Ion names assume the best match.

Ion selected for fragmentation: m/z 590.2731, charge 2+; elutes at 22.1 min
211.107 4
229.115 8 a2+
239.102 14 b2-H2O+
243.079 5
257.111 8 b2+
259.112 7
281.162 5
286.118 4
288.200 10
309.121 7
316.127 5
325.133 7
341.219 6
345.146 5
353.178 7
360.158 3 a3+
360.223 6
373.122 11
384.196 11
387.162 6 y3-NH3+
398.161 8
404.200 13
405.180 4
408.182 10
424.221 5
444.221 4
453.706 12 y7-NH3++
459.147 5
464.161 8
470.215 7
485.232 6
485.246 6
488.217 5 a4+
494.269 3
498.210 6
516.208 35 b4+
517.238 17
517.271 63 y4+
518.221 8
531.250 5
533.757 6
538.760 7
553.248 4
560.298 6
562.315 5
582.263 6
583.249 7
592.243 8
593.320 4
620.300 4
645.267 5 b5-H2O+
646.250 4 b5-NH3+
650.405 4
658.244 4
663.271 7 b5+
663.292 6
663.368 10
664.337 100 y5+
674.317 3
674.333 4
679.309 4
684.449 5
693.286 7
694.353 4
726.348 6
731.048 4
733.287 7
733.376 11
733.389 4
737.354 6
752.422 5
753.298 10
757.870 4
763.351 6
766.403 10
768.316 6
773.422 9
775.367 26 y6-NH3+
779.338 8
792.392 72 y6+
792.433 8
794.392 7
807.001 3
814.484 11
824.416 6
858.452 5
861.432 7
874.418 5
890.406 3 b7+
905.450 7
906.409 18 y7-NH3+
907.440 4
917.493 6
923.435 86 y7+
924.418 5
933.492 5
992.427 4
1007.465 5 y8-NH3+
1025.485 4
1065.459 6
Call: (+26)-ETMQFLNDR (0.90)
Mods: an acetaldehyde adduct on the N-terminus
Error: -6.2 ppm
Intensity explained: 48%
Cleavages seen: 5 of 8
Measured neutral mass: 1178.532 Da

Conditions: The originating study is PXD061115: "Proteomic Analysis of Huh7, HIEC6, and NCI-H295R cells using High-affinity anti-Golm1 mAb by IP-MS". Material from Homo sapiens was analysed. Sample conditions: strain: HIEC-6; treatment: control IgG pull-down; extract: immunoprecipitation. Protease: trypsin. Data acquired on Bruker Daltonics timsTOF series.